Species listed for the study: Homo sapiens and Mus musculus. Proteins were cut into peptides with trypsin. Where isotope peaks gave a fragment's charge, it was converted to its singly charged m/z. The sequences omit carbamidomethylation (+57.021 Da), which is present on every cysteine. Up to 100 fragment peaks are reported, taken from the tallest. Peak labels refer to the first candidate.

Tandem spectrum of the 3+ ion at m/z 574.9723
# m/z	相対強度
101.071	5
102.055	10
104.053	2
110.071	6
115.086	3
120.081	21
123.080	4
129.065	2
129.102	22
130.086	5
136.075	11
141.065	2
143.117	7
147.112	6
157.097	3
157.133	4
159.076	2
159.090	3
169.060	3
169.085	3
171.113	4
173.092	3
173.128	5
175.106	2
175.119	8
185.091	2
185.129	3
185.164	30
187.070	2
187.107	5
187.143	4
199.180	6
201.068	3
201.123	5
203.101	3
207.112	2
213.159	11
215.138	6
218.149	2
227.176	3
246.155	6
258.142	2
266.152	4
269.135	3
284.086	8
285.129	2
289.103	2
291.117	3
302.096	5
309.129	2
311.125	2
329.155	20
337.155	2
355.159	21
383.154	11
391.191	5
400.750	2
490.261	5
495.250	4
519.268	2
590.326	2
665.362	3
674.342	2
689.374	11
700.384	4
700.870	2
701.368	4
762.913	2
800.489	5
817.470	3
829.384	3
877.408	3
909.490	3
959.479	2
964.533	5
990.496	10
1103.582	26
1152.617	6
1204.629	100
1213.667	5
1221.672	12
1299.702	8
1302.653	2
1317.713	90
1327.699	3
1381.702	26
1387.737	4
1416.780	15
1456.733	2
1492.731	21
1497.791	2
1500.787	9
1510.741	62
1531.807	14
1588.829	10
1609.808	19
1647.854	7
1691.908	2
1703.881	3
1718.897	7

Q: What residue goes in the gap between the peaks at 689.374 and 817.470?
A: The spacing of 128.096 matches lysine (K), whose residue mass is 128.095.

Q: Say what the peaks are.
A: 175.119 is y1 | 519.268 is y4 | 689.374 is y6 | 817.470 is y7 | 964.533 is y8 | 1221.672 is y11 | 1381.702 is y12 | 1510.741 is y13 | 1609.808 is y14 | 213.159 is b2 | 1204.629 is b11 | 1492.731 is y13-H2O | 185.164 is a2 | 258.142 is int GSL | 102.055 is imm(E) | 120.081 is imm(F)

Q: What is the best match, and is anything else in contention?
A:
1. LVECGSLFKGICALR (99%)

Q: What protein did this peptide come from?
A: Plexin-B2 (PLXNB2, O15031, Homo sapiens), residues 109 to 123 (not unique: other genes encoding it, 1).